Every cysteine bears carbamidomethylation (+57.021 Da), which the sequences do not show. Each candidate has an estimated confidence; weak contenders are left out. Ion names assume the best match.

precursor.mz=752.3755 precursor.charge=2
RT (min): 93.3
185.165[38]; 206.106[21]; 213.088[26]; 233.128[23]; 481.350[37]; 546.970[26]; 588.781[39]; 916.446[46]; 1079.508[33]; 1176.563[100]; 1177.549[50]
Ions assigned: a2 185.165; internal DP 213.088; y11(2+) 588.781; y9 916.446; y10 1079.508; y11 1176.563
Proposed sequence: VIDPYGGQADLEAR
Probability: 60%
Other contenders: none found
Observed mass: 1502.736 Da

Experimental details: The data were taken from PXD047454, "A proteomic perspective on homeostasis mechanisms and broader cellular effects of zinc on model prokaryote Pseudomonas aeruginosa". Sample species: Pseudomonas aeruginosa PAO1. Experimental condition: material: cells; medium: M9 minimal medium; time: 16 h (mid-log phase). Digestion of the proteins employed trypsin. The experiment used Q Exactive as its mass spectrometer.